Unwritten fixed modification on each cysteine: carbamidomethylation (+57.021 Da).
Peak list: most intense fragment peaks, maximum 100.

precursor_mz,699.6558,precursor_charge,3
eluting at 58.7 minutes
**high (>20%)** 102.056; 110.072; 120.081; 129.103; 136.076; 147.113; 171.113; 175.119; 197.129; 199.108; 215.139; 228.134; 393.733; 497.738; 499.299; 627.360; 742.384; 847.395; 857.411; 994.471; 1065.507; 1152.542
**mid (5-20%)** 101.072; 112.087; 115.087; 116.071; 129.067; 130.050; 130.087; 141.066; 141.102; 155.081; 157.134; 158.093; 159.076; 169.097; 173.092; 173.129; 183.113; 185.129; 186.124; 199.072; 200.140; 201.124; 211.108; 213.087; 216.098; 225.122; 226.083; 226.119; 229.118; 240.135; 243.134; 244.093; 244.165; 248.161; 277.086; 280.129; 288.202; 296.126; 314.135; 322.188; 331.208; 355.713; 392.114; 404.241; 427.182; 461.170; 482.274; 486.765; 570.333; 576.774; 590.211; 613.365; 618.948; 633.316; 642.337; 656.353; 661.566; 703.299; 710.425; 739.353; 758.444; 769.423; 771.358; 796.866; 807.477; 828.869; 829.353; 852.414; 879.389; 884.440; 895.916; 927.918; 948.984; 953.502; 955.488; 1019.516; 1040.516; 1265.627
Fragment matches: 101.072 [GA-CO internal], 102.056 [a_1], 110.072 [Imm-H], 112.087 [Imm-R-NH3], 129.067 [GA internal], 141.066 [SA-H2O internal], 141.102 [AP-CO internal], 158.093 [y_1-NH3], 159.076 [SA internal], 169.097 [AP internal], 171.113 [PT-CO internal], 173.129 [LS-CO internal], 175.119 [y_1], 183.113 [LS-H2O internal], 199.108 [PT internal], 201.124 [LS internal], 215.139 [a_2], 225.122 [b_2-H2O], 226.119 [GAP internal], 228.134 [AGV internal], 240.135 [APA internal], 243.134 [b_2], 244.093 [DGA internal], 277.086 [M(ox)E internal], 296.126 [PTD-H2O internal], 314.135 [PTD internal], 331.208 [y_3], 392.114 [DM(ox)E internal], 461.170 [PTDM(ox) internal], 482.274 [y_5-NH3], 497.738 [y_10(2+)], 499.299 [y_5], 570.333 [y_6], 576.774 [y_12(2+)], 590.211 [PTDM(ox)E internal], 618.948 [y_18(3+)], 627.360 [y_7], 633.316 [y_13(2+)], 703.299 [b_6], 739.353 [y_15-CH4SO(2+)], 742.384 [y_8], 771.358 [y_15(2+)], 796.866 [y_16-CH4SO(2+)], 828.869 [y_16(2+)], 847.395 [y_17-CH4SO(2+)], 857.411 [y_9], 879.389 [y_17(2+)], 895.916 [y_18-CH4SO(2+)], 927.918 [y_18(2+)], 994.471 [y_10], 1065.507 [y_11], 1152.542 [y_12], 1265.627 [y_13]
Ranking: {"ELPTDM(ox)ELSAHDDGAPAGVR": 0.99}
Modifications: oxidation on M6
Molecular formula: C86H137N25O34S
Calculated monoisotopic mass: 2095.9480 Da
Error: -1.2 ppm
Share of listed intensity explained: 61%
Organism: Homo sapiens
Observed mass: 2095.946 Da
Order taken from the database: E1-L2, P16-A17, G18-V19

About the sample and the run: This one is from Homo sapiens. The sample: material: peripheral blood mononuclear cells; treatment: inflammatory stimulation plus dexamethasone; extract: cytoplasmic proteins. Protein cleavage by trypsin. The method of fragmentation was HCD.